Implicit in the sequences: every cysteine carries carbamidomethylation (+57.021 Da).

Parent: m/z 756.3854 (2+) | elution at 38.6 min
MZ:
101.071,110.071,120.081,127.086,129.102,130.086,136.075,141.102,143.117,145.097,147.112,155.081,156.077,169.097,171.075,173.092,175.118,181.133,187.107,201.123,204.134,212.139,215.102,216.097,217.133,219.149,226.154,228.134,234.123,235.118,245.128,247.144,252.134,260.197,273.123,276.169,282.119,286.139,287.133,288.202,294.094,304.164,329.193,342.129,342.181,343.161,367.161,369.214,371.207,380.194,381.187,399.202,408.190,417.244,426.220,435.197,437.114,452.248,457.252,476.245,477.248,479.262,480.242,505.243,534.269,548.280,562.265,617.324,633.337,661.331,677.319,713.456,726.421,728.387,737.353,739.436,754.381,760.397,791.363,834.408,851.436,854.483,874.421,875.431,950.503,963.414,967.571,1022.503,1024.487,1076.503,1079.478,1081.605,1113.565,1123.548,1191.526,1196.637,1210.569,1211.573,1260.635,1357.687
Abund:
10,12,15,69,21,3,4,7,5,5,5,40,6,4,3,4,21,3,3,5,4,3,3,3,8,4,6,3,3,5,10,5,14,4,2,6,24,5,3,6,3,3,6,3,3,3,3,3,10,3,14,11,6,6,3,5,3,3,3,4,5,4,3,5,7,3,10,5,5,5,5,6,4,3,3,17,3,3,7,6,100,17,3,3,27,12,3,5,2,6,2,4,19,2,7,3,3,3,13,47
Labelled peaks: 175.118 y1 +R, 304.164 y2 +E, 417.244 y3 +I, 617.324 y5 +AE, 754.381 y6 +H, 851.436 y7 +P, 426.220 y7++, 950.503 y8 +V, 1113.565 y9 +Y, 1260.635 y10 +F, 1357.687 y11 +P, 155.081 b2 +GP, 252.134 b3 +P, 399.202 b4 +F, 562.265 b5 +Y, 661.331 b6 +V, 287.133 y2-NH3, 737.353 y6-NH3, 834.408 y7-NH3, 548.280 y9-H2O++, 234.123 b3-H2O, 381.187 b4-H2O, 127.086 a2, 371.207 a4, 534.269 a5, 633.337 a6, 217.133 int. PF-CO, 235.118 int. PH, 245.128 int. PF, 342.181 int. PPF, 408.190 int. PFY, 435.197 int. PHAE, 505.243 int. PPFY, 677.319 int. PHAEIE, 110.071 imm(H), 120.081 imm(F), 136.075 imm(Y)
Proposed peptide: GPPFYVPHAEIER (very strong)
PTMs: none
Theoretical neutral mass: 1510.7569 Da
Explained intensity: 62%
Bond coverage: 10 of 12
Observed mass: 1510.756 Da
Residues the ladder does not order: G1-P2, A9-E10

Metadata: The sample was taken from Homo sapiens. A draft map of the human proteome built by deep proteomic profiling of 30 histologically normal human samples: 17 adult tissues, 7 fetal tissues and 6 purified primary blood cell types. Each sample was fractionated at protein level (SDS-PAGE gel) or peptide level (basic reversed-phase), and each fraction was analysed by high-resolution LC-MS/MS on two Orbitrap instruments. Sample details: clinical group: histologically normal; time: adult; material: liver; extract: basic reversed-phase peptide fractionation; method: basic reversed-phase fractionation, LTQ Orbitrap Velos; fraction: 12. Ion dissociation was performed by HCD.